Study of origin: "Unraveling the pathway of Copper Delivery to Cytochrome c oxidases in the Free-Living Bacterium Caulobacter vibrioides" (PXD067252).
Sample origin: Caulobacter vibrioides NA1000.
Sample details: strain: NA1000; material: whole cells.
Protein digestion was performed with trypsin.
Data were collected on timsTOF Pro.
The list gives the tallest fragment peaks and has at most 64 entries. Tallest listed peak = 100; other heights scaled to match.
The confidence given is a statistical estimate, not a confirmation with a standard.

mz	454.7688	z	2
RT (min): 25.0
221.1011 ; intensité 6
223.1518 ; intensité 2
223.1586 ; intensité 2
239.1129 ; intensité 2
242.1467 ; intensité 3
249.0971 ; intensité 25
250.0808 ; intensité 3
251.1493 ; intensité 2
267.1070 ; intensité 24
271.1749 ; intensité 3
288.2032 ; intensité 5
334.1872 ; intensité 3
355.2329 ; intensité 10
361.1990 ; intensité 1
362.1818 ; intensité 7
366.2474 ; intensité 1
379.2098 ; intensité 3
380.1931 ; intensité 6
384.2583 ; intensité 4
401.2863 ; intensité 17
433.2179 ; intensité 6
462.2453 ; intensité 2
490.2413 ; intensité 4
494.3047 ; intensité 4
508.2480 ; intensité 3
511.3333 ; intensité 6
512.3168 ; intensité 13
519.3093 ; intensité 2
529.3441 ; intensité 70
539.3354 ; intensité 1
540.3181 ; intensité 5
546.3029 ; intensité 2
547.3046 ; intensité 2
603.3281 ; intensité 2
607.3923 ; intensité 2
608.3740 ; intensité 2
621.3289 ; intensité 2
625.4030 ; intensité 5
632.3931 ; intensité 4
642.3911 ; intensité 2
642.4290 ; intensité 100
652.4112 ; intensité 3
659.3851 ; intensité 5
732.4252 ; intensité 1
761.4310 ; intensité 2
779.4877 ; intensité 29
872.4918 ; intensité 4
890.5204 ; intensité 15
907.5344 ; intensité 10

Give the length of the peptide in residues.
Residues: 7.

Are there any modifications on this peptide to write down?
The answer is no.

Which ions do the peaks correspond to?
- y(2), 288.2032
- y(3), 401.2863
- y(4), 529.3441
- y(5), 642.4290
- y(6), 779.4877
- b(2), 267.1070
- b(3), 380.1931
- b(4), 508.2480
- b(5), 621.3289
- y(2)-NH3, 271.1749
- y(3)-NH3, 384.2583
- y(4)-H2O, 511.3333
- y(4)-NH3, 512.3168
- y(5)-NH3, 625.4030
- b(2)-H2O, 249.0971
- b(3)-H2O, 362.1818
- b(4)-H2O, 490.2413
- b(5)-H2O, 603.3281
- a(2), 239.1129
- int(HI), 251.1493
- int(IQL), 355.2329
- int(HIQ), 379.2098

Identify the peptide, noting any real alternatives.
1. EHIQLLR [high, 99%]

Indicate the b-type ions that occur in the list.
b2, b3, b4 and b5.